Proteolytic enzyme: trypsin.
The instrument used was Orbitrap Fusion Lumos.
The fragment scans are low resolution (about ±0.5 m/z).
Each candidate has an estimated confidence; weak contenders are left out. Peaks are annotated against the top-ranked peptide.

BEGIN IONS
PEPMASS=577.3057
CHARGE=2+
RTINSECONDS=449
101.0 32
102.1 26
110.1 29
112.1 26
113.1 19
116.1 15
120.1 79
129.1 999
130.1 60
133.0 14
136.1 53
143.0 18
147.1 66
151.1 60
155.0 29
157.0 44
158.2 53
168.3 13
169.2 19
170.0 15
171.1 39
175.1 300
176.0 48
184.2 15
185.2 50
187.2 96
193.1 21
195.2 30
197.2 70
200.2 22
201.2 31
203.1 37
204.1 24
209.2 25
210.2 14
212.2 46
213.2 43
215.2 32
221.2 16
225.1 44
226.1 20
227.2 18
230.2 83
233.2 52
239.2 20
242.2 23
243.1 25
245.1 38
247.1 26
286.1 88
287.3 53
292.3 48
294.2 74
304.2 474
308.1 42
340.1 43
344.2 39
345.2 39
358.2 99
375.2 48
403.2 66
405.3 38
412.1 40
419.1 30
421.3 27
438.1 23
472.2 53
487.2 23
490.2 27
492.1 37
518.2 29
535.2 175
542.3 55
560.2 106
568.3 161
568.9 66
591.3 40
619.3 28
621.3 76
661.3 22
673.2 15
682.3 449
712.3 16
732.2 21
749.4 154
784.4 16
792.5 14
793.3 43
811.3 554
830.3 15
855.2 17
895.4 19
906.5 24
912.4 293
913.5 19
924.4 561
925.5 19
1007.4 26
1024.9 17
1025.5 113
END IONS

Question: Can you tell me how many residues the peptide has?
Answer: Residues: 9.

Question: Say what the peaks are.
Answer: 175.1 (y1 +R), 375.2 (y3 +LS), 535.2 (y4 +C(cam)), 682.3 (y5 +F), 811.3 (y6 +E), 924.4 (y7 +L), 1025.5 (y8 +T), 230.2 (b2 +KT), 472.2 (b4 +LE), 619.3 (b5 +F), 157.0 (y1-H2O), 245.1 (y2-NH3), 358.2 (y3-NH3), 518.2 (y4-NH3), 793.3 (y6-H2O), 1007.4 (y8-H2O), 212.2 (b2-H2O), 101.0 (a1), 591.3 (a5), 568.3 (parent-H2O++), 120.1 (F immonium), 925.5 (y7 isotope)

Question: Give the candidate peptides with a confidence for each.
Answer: KTLEFC(cam)LSR
P(correct): 99%
Next best: n/a

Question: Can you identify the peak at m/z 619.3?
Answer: For m/z 619.3, the assignment is b5: the first 5 residues (KTLEF), charge 1+.

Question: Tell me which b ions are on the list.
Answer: b2, b4 and b5.